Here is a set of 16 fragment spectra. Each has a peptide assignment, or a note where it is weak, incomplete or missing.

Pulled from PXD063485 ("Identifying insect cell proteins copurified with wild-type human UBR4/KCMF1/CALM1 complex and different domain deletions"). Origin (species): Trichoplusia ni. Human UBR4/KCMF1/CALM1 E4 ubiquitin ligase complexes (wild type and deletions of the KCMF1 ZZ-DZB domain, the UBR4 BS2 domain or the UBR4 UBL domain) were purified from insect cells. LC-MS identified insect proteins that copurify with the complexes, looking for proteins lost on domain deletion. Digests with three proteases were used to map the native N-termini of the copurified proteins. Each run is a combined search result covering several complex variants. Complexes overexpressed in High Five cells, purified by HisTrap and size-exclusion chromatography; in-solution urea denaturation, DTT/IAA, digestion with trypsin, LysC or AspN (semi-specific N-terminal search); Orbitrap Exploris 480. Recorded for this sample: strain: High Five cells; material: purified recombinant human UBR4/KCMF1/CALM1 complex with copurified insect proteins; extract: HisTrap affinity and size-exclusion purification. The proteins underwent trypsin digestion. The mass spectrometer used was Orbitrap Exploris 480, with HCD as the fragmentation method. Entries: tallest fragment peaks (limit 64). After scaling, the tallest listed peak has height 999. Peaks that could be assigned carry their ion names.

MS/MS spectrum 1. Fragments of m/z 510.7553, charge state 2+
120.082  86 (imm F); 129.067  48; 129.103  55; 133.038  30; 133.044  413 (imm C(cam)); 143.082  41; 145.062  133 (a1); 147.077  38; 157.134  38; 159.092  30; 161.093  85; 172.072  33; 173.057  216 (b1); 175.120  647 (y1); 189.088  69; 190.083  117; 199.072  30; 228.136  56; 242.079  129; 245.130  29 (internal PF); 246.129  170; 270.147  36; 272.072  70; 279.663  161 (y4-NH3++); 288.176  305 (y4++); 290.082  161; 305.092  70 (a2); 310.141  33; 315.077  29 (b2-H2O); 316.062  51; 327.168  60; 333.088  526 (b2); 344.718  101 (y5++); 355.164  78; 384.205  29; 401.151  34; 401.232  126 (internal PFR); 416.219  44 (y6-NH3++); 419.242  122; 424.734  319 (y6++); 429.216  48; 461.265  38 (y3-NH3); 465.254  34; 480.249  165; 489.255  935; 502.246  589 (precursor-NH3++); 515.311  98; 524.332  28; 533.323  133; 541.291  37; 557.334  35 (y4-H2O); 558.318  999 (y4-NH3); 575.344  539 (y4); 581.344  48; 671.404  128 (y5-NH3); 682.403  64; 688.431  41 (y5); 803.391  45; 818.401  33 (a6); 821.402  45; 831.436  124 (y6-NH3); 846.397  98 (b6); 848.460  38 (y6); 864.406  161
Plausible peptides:
- (carb)-EC(cam)IPFRR: fairly confident
Mods: carbamylation on the N-terminus and carbamidomethylation on C2
Mass error: -1.0 ppm
Share of listed intensity explained: 63%
Neutral mass: 1019.496 Da

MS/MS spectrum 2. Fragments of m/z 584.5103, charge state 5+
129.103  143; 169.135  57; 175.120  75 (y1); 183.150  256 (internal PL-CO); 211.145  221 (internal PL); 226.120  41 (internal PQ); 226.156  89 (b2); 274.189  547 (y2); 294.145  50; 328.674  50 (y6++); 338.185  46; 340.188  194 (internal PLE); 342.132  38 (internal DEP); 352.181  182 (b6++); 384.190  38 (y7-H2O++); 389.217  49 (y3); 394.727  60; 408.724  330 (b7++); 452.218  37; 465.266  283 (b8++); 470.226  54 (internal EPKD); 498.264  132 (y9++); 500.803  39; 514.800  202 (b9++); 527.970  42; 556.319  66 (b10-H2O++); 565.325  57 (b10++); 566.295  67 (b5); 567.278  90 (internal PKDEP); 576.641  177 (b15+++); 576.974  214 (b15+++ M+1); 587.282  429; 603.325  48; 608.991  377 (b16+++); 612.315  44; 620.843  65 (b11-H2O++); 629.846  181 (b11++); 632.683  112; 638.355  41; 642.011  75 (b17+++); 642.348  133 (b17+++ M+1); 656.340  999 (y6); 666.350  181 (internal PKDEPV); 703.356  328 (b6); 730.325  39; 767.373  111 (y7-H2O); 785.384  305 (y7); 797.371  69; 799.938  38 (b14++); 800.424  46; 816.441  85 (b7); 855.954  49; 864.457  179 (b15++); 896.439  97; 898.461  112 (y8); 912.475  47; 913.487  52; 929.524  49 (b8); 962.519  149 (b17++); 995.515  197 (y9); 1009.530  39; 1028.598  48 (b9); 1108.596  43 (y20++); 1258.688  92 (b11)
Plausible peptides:
- KPQPDHILVTEPKDEPVPLEPT(-h2o)SDVR: tentative
- KPQPDHILVTEPKDEPVPLEPTS(-h2o)DVR: doubtful
Positional isomers that this scan does not fully resolve.
Neutral mass: 2917.515 Da

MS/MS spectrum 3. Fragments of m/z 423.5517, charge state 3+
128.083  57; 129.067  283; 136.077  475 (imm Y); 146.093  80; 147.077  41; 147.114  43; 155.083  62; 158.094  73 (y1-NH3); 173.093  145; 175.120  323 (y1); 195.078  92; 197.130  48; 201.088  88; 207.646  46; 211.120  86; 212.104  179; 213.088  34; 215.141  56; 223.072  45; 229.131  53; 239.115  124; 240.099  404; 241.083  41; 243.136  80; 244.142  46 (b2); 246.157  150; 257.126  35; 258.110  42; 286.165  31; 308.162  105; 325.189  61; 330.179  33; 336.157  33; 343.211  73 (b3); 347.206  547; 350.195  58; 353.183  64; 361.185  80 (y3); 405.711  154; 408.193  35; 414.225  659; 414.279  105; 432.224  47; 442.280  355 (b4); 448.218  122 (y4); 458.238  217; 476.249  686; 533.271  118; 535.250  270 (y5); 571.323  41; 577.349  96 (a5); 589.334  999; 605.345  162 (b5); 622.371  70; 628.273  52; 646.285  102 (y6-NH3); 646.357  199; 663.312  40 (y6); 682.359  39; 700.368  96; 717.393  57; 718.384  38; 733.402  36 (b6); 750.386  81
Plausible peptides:
- SRVVYQSSGER selected as M+1: confident
Mods: none
Share of listed intensity explained: 25%
Neutral mass: 1267.633 Da (M+1 peak)

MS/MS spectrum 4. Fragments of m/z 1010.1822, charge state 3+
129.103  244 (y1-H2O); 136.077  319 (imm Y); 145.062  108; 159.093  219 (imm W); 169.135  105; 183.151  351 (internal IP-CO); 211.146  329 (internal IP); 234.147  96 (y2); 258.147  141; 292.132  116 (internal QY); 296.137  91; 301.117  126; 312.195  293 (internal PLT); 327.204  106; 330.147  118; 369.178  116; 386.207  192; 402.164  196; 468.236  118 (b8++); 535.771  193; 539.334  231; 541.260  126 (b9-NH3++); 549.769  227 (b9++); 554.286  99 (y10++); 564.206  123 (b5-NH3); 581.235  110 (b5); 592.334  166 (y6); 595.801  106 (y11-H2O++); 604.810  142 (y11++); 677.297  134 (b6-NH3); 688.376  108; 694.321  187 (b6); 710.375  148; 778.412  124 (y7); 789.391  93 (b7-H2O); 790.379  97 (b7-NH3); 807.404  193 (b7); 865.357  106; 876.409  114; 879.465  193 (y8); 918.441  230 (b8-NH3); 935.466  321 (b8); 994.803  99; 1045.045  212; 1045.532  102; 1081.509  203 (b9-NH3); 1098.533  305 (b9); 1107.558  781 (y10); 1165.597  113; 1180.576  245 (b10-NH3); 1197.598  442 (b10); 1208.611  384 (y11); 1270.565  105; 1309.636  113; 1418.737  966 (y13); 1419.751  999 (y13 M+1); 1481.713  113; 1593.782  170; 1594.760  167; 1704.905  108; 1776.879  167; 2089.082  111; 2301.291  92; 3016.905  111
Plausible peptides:
- QADEHILQYVQNGIPLTPMTWSASLSK selected as M+1: fairly confident
- QADEHILQYVQN(deam)GIPLTPMTWSASLSK: doubtful
The 1 Da shift has two readings: isotope or deamidation.
Mods: none
Share of listed intensity explained: 70%
Neutral mass: 3027.525 Da (M+1 peak)

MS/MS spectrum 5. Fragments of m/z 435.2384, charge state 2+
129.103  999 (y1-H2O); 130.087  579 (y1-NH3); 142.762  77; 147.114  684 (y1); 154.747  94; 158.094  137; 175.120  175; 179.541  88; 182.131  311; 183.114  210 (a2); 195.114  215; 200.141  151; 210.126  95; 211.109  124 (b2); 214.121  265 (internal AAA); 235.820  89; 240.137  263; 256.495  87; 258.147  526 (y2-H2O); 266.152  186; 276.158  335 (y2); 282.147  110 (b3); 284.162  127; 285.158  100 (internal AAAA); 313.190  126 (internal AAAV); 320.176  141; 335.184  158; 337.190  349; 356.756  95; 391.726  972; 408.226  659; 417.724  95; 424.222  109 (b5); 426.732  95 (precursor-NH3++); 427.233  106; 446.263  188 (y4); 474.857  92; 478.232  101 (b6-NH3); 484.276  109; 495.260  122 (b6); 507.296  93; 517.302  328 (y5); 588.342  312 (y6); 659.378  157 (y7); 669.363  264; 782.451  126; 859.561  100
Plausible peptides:
- N(-nh3)LAAAAVEK: doubtful
- N(-nh3)IAAAAVEK: doubtful
Mass alone cannot separate the I and L versions.
Neutral mass: 868.462 Da

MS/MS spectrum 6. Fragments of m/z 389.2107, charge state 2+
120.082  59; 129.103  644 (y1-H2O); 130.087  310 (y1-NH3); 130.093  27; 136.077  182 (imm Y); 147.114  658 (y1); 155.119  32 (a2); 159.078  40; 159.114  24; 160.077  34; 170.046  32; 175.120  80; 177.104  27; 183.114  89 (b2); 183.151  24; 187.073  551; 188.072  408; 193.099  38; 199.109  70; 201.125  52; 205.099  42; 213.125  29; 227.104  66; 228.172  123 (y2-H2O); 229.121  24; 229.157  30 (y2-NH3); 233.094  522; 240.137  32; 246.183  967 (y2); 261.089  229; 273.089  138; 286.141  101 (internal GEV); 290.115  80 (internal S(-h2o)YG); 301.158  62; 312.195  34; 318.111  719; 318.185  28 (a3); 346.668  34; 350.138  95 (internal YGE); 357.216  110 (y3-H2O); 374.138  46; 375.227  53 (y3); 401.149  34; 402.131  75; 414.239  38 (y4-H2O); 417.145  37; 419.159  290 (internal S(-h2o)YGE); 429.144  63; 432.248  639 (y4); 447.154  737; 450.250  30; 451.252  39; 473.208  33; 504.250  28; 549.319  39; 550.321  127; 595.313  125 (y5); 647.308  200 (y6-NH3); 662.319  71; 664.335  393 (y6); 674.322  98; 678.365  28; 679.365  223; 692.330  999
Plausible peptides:
- LS(-h2o)YGEVK: fairly confident
Mods: dehydration on S2
Mass error: -0.0 ppm
Share of listed intensity explained: 46%
Neutral mass: 776.407 Da

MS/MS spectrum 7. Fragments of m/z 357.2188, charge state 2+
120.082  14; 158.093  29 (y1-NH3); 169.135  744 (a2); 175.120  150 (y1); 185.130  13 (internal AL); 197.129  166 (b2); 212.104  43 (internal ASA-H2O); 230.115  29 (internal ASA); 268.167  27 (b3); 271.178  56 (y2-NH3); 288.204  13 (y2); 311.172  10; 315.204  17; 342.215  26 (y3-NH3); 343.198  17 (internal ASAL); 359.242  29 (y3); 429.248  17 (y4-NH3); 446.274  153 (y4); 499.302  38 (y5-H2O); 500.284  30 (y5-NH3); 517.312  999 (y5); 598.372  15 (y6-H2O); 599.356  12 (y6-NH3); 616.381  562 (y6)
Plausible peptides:
- PVASALR: confident
Mods: none
Mass error: -0.2 ppm
Share of listed intensity explained: 99%
Neutral mass: 712.423 Da

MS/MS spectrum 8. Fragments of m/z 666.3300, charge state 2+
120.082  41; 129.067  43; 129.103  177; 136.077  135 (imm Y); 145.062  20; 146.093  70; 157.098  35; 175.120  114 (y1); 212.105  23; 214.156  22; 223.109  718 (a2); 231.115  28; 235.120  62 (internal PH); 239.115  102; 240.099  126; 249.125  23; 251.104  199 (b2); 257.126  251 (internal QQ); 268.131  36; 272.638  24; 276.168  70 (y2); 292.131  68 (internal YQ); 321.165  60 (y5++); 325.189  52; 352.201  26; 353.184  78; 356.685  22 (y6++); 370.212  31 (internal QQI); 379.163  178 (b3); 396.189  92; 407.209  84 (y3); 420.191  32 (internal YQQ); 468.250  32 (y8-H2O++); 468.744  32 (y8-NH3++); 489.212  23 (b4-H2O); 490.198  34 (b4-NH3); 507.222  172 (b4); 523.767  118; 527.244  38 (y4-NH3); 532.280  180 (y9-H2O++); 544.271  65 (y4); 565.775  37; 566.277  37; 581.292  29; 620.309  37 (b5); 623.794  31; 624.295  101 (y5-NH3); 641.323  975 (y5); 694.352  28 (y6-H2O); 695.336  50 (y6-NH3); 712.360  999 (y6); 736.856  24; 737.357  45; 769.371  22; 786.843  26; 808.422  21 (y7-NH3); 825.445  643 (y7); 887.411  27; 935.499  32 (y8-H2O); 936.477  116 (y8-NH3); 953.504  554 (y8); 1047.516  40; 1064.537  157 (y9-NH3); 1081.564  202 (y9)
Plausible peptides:
- SYQQIAPHMTR: confident
Mods: none
Mass error: +0.2 ppm
Share of listed intensity explained: 82%
Neutral mass: 1330.645 Da

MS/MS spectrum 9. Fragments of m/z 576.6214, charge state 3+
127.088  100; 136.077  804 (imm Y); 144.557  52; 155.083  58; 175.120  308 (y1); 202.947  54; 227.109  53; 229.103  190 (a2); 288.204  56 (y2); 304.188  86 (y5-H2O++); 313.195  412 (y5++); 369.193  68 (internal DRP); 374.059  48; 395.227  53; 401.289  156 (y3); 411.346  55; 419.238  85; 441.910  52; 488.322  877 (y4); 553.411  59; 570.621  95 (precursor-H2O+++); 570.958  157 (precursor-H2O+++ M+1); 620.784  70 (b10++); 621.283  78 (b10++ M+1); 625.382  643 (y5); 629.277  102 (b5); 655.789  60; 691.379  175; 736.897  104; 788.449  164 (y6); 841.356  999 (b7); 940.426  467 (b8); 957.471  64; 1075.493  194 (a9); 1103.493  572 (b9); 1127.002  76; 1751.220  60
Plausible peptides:
- C(pyrocam)LTDRPDVYHSLLR: leaning
Neutral mass: 1726.842 Da

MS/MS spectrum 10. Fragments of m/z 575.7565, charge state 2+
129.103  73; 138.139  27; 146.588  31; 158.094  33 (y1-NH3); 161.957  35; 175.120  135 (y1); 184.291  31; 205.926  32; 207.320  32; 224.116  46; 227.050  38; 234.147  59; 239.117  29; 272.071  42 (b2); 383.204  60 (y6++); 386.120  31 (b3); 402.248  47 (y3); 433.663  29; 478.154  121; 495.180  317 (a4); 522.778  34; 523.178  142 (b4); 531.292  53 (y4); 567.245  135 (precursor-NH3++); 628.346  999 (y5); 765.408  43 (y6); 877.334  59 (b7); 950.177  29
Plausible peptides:
- C(cam)Q(-nh3)NHPEQVR: tentative
- C(cam)QN(-nh3)HPEQVR: doubtful
Positional isomers that this scan does not fully resolve.
Neutral mass: 1149.498 Da

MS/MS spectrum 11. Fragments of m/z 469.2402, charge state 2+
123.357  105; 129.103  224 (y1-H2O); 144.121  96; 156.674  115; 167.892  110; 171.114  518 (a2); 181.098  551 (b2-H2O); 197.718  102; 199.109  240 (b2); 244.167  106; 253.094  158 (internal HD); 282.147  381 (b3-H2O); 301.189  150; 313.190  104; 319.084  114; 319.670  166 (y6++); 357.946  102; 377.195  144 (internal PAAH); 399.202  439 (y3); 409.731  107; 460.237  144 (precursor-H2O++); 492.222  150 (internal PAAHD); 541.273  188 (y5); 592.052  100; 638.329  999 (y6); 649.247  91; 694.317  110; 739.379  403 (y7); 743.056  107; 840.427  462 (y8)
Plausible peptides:
- PTTPAAHDK: confident
Mods: none
Mass error: -0.7 ppm
Share of listed intensity explained: 76%
Neutral mass: 936.466 Da

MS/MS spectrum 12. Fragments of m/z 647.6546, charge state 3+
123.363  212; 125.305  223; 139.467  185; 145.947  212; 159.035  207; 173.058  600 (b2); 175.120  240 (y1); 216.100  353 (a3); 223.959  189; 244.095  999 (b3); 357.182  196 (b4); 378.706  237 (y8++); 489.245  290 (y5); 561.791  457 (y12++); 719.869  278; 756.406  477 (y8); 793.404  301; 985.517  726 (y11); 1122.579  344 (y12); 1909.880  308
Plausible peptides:
- N(deam)GALFESVHGTAPGIAGADR: fairly confident
Mods: deamidation on N1
Mass error: +1.6 ppm
Share of listed intensity explained: 70%
Neutral mass: 1939.942 Da

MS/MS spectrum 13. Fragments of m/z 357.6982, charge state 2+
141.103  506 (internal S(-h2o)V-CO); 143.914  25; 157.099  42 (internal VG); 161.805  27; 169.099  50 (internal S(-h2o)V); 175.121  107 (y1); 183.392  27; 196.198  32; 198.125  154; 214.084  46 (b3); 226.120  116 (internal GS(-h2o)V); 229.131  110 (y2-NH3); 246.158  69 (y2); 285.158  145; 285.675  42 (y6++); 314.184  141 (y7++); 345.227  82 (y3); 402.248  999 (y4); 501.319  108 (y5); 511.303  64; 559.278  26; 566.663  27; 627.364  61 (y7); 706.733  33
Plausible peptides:
- SGS(-h2o)VGVAR: fairly confident
Mods: dehydration on S3
Mass error: -0.3 ppm
Share of listed intensity explained: 82%
Neutral mass: 713.382 Da

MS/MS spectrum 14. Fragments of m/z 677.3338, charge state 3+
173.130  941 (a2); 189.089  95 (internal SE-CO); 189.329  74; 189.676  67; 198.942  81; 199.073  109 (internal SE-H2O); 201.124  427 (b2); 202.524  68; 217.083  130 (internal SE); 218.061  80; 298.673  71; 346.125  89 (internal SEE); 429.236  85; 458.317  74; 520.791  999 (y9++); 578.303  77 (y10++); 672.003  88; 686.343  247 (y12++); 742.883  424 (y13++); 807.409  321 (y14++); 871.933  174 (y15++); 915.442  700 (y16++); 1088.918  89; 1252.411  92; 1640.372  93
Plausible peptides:
- SLSEEISEDPMRPRPSSL: fairly confident
Mods: none
Mass error: +0.5 ppm
Share of listed intensity explained: 83%
Neutral mass: 2028.980 Da

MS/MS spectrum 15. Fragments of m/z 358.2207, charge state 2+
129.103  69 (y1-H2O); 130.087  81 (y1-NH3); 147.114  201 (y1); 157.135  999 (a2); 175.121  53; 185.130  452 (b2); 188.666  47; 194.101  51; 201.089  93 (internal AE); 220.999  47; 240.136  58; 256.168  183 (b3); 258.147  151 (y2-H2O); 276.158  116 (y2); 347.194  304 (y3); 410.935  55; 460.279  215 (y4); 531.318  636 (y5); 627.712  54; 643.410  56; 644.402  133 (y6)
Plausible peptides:
- ALALAEK: confident
Mods: none
Mass error: -1.0 ppm
Share of listed intensity explained: 90%
Neutral mass: 714.427 Da

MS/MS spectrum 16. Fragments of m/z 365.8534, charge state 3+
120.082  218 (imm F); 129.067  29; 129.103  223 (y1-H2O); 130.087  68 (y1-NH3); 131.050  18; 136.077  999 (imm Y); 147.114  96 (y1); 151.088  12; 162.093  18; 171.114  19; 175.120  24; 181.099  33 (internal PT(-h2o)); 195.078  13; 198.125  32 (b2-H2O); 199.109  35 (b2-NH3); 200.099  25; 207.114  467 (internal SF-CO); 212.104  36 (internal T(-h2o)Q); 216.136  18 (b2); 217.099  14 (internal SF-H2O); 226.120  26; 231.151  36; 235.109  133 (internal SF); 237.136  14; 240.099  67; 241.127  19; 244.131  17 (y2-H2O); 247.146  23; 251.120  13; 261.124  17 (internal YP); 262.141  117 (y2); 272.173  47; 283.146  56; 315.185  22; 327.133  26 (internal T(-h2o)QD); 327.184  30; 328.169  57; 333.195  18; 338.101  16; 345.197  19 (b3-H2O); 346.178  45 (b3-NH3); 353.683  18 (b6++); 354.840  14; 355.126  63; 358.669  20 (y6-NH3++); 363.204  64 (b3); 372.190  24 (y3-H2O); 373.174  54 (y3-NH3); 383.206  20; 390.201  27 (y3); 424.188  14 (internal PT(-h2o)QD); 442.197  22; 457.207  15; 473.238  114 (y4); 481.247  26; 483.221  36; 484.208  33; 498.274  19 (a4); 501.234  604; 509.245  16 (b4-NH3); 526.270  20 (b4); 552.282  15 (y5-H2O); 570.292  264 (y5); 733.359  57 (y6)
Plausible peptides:
- KSFYPT(-h2o)QDK: fairly confident
Mods: dehydration on T6
Mass error: -1.2 ppm
Share of listed intensity explained: 70%
Neutral mass: 1094.538 Da